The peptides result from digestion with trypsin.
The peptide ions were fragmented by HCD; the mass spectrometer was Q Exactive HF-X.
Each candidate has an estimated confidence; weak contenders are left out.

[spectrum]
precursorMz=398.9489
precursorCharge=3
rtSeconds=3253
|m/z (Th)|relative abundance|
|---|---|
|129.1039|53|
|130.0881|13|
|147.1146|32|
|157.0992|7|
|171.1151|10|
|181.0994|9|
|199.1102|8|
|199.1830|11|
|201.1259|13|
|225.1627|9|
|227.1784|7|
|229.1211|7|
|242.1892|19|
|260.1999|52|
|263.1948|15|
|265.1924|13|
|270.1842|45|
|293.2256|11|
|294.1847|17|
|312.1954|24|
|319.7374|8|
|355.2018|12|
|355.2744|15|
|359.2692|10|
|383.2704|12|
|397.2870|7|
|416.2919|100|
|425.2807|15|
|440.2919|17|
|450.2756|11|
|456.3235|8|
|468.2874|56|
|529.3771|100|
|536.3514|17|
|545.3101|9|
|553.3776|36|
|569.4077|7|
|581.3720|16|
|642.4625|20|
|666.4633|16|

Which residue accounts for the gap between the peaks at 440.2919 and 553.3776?
The two peaks differ by 113.0857; this matches leucine or isoleucine (L/I), residue mass 113.0841.

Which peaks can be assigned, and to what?
147.11 y1 +K, 260.20 y2 +L, 359.27 y3 +V, 416.29 y4 +G, 529.38 y5 +L, 265.19 y5++, 642.46 y6 +I, 242.19 b2 +IK, 440.29 b4 +PT, 553.38 b5 +L, 666.46 b6 +I, 129.10 y1-H2O, 130.09 y1-NH3, 225.16 b2-NH3, 536.35 b5-NH3, 157.10 int. GV, 171.12 int. LG, 181.10 int. PT-H2O, 199.11 int. PT, 199.18 int. LI-CO, 227.18 int. LI, 270.18 int. LGV, 294.18 int. PTL-H2O, 312.20 int. PTL, 383.27 int. ILGV, 397.29 int. LILG, 425.28 int. PTLI

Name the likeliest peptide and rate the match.
IKPTLILGVLK, 0.99